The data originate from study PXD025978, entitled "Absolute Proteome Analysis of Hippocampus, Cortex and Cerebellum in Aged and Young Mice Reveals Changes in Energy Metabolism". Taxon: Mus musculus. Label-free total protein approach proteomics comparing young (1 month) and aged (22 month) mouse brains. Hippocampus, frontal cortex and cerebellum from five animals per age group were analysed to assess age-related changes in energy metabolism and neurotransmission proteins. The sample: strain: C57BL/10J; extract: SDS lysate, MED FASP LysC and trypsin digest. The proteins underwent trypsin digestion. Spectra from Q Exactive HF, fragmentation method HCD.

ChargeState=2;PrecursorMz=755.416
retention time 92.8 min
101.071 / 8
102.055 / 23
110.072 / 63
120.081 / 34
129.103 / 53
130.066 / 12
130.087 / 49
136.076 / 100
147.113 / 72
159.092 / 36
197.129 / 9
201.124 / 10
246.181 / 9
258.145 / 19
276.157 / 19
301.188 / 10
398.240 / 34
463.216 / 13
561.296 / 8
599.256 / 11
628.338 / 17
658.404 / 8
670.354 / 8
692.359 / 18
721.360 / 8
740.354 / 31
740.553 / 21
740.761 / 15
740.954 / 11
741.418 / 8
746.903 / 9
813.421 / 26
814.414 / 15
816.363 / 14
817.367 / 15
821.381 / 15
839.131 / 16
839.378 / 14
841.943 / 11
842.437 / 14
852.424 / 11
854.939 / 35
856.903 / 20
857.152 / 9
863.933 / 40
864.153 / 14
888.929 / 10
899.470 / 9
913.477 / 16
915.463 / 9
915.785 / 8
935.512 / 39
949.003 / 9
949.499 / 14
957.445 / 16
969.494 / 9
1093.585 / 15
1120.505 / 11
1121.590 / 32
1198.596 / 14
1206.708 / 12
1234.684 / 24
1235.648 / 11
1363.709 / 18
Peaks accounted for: 147.113 -> y_1 +K; 276.157 -> y_2 +E; 852.424 -> y_6; 1093.585 -> y_8 +QL; 658.404 -> b_5; 935.512 -> b_7 +YN; 1121.590 -> b_8 +W; 561.296 -> b_8++; 1234.684 -> b_9 +L; 1363.709 -> b_10 +E; 129.103 -> y_1-H2O; 130.087 -> y_1-NH3; 258.145 -> y_2-H2O; 746.903 -> precursor-NH3++; 101.071 -> imm Q; 102.055 -> imm E; 120.081 -> imm F; 136.076 -> imm Y; 159.092 -> imm W
Leading candidate: LRFQLYNWLEK, probability 0.99
Mods: none; Molecular formula: C73H108N18O17; Calculated mass: 1508.8140 Da; Matched intensity: 45%; Observed mass: 1508.817 Da; Residues whose order the peaks leave open: L1-F3, Q4-L5, Y6-N7